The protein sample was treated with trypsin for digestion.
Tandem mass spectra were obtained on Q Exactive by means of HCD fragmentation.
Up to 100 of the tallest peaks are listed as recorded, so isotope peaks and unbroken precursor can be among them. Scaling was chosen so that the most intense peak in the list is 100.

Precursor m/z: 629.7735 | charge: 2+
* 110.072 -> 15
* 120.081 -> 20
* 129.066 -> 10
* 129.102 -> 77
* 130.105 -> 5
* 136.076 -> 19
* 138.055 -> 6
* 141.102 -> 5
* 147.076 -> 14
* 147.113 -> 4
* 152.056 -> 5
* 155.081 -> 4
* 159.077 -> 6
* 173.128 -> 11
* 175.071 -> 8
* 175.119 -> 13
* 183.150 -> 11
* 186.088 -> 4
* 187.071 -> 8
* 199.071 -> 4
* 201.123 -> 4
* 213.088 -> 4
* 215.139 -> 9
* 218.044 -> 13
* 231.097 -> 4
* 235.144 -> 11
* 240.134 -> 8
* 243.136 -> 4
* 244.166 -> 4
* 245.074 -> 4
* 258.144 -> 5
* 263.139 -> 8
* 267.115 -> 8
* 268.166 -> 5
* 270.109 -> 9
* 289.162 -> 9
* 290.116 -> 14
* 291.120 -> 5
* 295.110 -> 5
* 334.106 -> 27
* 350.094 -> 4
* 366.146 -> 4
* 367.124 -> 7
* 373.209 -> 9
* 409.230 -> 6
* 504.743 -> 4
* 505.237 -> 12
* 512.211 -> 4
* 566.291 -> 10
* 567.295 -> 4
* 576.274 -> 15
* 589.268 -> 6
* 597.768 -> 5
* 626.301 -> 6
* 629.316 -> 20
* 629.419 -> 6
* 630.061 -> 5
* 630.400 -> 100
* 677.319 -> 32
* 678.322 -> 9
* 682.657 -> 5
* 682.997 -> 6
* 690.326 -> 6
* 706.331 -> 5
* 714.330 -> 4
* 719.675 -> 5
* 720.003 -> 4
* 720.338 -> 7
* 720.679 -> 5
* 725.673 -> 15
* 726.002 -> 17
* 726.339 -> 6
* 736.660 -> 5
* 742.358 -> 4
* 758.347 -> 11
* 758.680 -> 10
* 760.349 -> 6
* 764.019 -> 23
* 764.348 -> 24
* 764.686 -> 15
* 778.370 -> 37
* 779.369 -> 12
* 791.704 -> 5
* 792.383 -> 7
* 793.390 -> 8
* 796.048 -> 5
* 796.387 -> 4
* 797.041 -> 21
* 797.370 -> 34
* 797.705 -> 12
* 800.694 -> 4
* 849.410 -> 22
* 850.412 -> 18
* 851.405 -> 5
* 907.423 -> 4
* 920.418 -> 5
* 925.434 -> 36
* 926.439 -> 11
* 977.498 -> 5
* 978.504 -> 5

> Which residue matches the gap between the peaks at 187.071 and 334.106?
Gap: 147.035 | Match: methionine (M) with oxidation | Residue mass: 147.035

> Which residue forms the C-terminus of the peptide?
R = arginine.

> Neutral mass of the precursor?
Taking the proton mass 1.00728 off the m/z and then multiplying by 2 gives 1257.532 Da.

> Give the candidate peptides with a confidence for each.
DAM(+15.99)FTTASENR 0.99

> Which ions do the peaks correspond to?
Imm-F 120.081; a2 159.077; y1 175.119; b2 187.071; b3-CH4SO 270.109; y2 289.162; b3 334.106; internal AM(+15.99)F 366.146; y4 505.237; y5 576.274; y6 677.319; y6+i 678.322; y7 778.370; y7+i 779.369; y8-H2O 907.423; y8 925.434; y8+i 926.439